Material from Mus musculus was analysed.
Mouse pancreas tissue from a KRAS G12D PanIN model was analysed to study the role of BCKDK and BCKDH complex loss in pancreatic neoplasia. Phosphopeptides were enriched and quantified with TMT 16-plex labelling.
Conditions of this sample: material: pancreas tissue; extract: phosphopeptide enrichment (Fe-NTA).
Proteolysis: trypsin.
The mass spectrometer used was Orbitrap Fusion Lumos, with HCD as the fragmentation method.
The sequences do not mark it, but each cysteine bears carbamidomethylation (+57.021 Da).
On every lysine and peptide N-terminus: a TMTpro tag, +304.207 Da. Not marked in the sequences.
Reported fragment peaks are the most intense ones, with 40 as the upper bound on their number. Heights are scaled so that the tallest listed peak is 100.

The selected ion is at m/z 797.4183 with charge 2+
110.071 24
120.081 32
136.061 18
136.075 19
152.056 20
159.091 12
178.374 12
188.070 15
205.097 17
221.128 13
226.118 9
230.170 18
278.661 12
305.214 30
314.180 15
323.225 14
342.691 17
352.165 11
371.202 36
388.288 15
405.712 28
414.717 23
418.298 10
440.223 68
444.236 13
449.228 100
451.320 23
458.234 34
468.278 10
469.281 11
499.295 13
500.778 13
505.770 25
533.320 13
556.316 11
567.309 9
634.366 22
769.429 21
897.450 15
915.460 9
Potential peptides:
1) GHGAGGSSILTFW | almost certain, 99%
Modifications: only the fixed ones
Theoretical neutral mass: 1592.8272 Da
Cleavages seen: 7 of 12
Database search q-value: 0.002
Residues whose order the peaks leave open: G1-H2, A4-G6, I9-T11
Fragment matches:
449.228	b8-H2O++
371.202	b6++
458.234	b8++
120.081	imm F
305.214	intact tag
405.712	b7-H2O++
505.770	b9-H2O++
110.071	imm H
414.717	b7++
205.097	y1
897.450	b8-H2O
499.295	b2
159.091	imm W
352.165	y2
556.316	b3
915.460	b8